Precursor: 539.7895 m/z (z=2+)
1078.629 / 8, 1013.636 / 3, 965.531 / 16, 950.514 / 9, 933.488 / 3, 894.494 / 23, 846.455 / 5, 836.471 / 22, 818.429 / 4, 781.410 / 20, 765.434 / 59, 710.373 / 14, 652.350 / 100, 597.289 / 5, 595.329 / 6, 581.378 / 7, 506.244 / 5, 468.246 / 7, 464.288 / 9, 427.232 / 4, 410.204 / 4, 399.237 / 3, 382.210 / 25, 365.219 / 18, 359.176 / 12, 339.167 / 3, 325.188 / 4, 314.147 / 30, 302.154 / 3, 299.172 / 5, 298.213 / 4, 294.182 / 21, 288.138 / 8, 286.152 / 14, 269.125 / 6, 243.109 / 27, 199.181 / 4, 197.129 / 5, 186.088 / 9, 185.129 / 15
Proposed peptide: GANAIGMVAFK
Est. probability: 0.99
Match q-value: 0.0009; Specificity: one end was not made by the enzyme; Order not shown by the fragments: G1-A2, F10-K11
Peaks accounted for:
294.182 y2 +FK
365.219 y3 +A
464.288 y4 +V
595.329 y5 +M
652.350 y6 +G
765.434 y7 +I
836.471 y8 +A
950.514 y9 +N
243.109 b3 +GAN
314.147 b4 +A
427.232 b5 +I
933.488 y9-NH3
410.204 b5-NH3
597.289 b7-H2O
286.152 a4
399.237 a5
185.129 int AI
186.088 int AN
288.138 int GMV
299.172 int NAI
302.154 int IGM
359.176 int GMVA

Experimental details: This one is from Saccharomyces cerevisiae. Experimental condition: material: affinity pull-down eluate. Cleaved with trypsin. The mass spectrometer used for acquisition was Orbitrap Fusion Lumos. Note that fragments of known charge are reported as if singly charged.